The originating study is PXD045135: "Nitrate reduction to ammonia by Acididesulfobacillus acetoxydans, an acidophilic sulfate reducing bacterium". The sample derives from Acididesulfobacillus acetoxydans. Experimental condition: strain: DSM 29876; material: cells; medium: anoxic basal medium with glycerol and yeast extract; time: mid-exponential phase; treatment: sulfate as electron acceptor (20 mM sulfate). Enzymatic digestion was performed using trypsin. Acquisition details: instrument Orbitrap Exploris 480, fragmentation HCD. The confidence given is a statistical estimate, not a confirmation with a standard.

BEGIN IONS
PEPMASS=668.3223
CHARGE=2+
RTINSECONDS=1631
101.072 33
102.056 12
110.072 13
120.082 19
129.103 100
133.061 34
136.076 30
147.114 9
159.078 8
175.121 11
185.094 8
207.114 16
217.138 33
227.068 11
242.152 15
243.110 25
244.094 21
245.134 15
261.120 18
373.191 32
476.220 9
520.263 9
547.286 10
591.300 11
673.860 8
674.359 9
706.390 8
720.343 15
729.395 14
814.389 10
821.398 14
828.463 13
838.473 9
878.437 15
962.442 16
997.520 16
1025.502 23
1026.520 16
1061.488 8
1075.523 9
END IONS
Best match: MIQFAEQNLQN
Confidence: confident
Could also be: none in contention
Monoisotopic mass: 1334.6289 Da | Precursor error: +0.9 ppm | Explained intensity: 44% | Cleavages seen: 8 of 10 | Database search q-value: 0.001 | Residues whose order the peaks leave open: M1-I2, Q7-N8
Fragment matches: [(101.072, "immonium Q"), (102.056, "immonium E"), (120.082, "immonium F"), (133.061, "y1"), (217.138, "a2"), (243.110, "y2-H2O"), (244.094, "y2-NH3"), (245.134, "b2"), (261.120, "y2"), (373.191, "b3"), (476.220, "int(QFAE)"), (520.263, "b4"), (591.300, "b5"), (720.343, "b6"), (962.442, "b8"), (1075.523, "b9")]